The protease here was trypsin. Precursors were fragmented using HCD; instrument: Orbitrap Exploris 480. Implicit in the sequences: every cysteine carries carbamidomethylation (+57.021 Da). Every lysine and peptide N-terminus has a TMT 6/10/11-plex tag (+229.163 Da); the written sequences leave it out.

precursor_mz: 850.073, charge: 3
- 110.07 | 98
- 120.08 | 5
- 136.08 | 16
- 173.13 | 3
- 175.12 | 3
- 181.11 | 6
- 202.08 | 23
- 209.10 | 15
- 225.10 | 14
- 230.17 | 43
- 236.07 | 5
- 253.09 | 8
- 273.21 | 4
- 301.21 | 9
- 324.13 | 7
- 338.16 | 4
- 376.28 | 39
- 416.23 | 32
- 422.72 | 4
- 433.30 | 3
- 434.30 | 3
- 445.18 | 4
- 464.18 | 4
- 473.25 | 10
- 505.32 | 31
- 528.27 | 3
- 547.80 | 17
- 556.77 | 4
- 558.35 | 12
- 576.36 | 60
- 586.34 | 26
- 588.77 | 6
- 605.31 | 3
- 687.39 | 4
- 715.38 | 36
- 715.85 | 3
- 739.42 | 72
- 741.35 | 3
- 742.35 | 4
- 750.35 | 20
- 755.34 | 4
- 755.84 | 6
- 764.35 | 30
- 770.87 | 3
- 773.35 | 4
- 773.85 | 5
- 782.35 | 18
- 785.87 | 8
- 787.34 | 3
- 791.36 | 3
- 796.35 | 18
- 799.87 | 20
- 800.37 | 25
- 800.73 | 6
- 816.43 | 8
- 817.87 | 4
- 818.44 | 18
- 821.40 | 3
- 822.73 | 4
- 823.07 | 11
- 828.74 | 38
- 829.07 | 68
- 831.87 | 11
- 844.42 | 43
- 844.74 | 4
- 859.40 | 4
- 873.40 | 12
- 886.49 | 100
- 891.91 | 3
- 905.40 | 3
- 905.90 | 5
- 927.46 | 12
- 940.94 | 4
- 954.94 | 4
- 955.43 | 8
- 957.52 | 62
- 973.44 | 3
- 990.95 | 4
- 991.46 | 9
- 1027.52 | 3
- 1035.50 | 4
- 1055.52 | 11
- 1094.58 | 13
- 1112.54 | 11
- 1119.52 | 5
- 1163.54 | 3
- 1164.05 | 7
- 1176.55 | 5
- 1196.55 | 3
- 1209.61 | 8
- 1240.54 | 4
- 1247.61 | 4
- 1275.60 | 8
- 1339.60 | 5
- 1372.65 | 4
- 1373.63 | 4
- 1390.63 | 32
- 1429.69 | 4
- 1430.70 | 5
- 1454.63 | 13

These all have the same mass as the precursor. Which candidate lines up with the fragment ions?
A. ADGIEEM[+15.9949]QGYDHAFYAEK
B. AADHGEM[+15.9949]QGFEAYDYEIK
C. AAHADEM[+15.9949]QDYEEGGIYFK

Option A.

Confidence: very strong
Fragment matches:
m/z 886.49: y5
m/z 110.07: immonium H
m/z 739.42: y4
m/z 829.07: prec-64^3+ 13C
m/z 957.52: y6
m/z 576.36: y3
m/z 230.17: intact tag
m/z 844.42: b6
m/z 376.28: y1
m/z 828.74: prec-64^3+
m/z 715.38: b5
m/z 1390.63: b11-64
m/z 416.23: b2
m/z 505.32: y2
m/z 586.34: b4
m/z 796.35: b12^2+
m/z 547.80: y7^2+
m/z 136.08: immonium Y
m/z 209.10: int(HA)
m/z 225.10: int(DH-28)
m/z 1454.63: b11
m/z 1094.58: y7
m/z 558.35: y3-18
m/z 927.46: b7-64
m/z 1055.52: b8-64
m/z 831.87: b13^2+
m/z 1112.54: b9-64
m/z 473.25: b3
m/z 991.46: b7
m/z 301.21: b1
m/z 1275.60: b10-64
m/z 253.09: int(DH)
m/z 1209.61: y8
m/z 816.43: a6
m/z 324.13: int(DHA)
m/z 181.11: int(HA-28)
m/z 905.90: b14^2+ 13C
m/z 1176.55: b9
m/z 120.08: immonium F
m/z 1339.60: b10
m/z 1430.70: y10 13C
m/z 1119.52: b8
m/z 1429.69: y10
m/z 464.18: int(QGYD)
m/z 273.21: a1
m/z 687.39: a5
m/z 973.44: b7-18
m/z 605.31: y8^2+
m/z 905.40: b14^2+
m/z 787.34: b12-18^2+
m/z 770.87: y11-17^2+